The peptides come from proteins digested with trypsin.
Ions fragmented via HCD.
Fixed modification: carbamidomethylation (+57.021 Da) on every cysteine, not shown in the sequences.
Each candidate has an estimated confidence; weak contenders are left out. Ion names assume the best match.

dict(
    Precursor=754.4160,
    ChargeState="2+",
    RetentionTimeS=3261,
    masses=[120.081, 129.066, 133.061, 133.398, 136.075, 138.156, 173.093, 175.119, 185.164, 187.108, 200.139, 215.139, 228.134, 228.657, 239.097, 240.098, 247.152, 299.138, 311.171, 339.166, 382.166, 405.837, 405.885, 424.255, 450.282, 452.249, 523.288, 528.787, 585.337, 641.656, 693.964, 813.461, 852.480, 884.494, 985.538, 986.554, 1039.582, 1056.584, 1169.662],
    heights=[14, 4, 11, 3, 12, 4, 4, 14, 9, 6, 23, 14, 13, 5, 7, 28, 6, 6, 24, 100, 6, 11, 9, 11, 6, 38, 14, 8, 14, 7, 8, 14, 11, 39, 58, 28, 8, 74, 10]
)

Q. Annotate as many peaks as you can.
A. y_1 +R = 175.119, y_3 +FK = 450.282, y_6 +TVY = 813.461, y_7 +A = 884.494, y_8 +T = 985.538, y_9 +A = 1056.584, y_10 +I = 1169.662, y_10++ = 585.337, b_2 +(-17.03)-QQ = 240.098, b_3 +V = 339.166, b_4 +I = 452.249, b_5 +A = 523.288, a_3 = 311.171, a_4 = 424.255, int(AT) = 173.093, int(QV-CO) = 200.139, int(QV) = 228.134, immonium F = 120.081, immonium Y = 136.075

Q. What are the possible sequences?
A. (-17.03)-QQVIATATVYFKR
Probability: 99%